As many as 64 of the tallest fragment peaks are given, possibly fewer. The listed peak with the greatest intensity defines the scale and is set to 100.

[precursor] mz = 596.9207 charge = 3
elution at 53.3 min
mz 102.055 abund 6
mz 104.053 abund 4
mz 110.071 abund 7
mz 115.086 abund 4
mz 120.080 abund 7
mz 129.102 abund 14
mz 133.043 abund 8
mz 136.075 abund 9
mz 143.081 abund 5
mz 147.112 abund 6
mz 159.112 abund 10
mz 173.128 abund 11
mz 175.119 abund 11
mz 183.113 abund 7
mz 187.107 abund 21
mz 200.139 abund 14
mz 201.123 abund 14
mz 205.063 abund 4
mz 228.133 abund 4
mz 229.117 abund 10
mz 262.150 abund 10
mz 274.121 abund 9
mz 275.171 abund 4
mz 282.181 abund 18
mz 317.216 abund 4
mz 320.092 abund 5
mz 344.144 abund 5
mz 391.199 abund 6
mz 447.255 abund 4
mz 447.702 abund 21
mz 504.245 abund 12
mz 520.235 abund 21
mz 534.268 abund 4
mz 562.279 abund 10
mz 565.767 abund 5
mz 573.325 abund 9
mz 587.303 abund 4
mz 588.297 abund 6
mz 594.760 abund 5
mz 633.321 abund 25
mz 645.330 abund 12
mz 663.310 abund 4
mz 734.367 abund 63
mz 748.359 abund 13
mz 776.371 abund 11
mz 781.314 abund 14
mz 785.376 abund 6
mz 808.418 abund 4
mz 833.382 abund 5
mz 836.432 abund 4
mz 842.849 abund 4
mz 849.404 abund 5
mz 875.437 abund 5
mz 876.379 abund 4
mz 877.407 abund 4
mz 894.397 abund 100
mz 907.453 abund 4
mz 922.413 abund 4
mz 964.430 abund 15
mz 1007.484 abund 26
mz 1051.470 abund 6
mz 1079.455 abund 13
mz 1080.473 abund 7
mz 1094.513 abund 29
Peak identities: 175.119 (y1 +R), 534.268 (y4 +MID), 663.310 (y5 +E), 922.413 (y7 +QM), 594.760 (y9++ +HE), 781.314 (y12++ +DEE), 228.133 (b2 +NL), 200.139 (a2), 102.055 (immonium E), 104.053 (immonium M), 110.071 (immonium H)
Match: NLDEEHEQMEMIDR
P(correct): 90%
PTMs: none
Precursor error: -2.9 ppm
Matched intensity: 11%
Backbone bonds with an ion: 6 of 13
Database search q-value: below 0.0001
Probably mixed in: LDDTWDATAGK/2 at m/z 596.78, with 147.112 (y1), 229.117 (b2), 275.171 (y3), 344.144 (b3), 447.255 (y5), 562.279 (y6), 748.359 (y7), 849.404 (y8), 964.430 (y9), 1079.455 (y10)

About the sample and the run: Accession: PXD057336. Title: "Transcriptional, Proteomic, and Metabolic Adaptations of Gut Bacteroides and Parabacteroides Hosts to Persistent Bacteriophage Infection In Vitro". For digestion, trypsin was used. MS2 spectra: HCD, acquired on Orbitrap Exploris 480.